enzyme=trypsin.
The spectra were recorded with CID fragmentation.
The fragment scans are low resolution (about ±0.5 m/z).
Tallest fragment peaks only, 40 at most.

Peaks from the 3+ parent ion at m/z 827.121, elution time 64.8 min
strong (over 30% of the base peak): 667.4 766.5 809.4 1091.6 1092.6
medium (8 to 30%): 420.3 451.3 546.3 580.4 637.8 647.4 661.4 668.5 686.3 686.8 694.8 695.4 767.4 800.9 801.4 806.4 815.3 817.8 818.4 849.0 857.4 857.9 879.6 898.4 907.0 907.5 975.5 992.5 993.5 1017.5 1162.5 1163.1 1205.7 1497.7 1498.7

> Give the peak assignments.
y1 = 451.3, y2 = 580.4, y3 = 667.4, y4 = 766.5, y5 = 879.6, y7 = 1091.6, y7(2+) = 546.3, y8 = 1205.7, b6 = 1017.5, b8(2+) = 637.8, b9(2+) = 695.4, b11(2+) = 800.9, b12(2+) = 857.4, b13(2+) = 907.0, b9-NH3(2+) or b9-H2O(2+) = 686.3, y3 13C = 668.5, y4 13C = 767.4, y7 13C = 1092.6

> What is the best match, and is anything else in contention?
1) DINK[TMTpro]LEEQNPDIVSEK[TMTpro] (99%)

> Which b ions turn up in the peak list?
b6, b8, b9, b11, b12 and b13.

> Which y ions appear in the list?
y1, y2, y3, y4, y5, y7 and y8.

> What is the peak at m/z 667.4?
m/z 667.4 corresponds to y3, i.e. the last 3 residues (SEK), charge 1+.

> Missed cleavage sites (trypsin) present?
1 in total, after K4.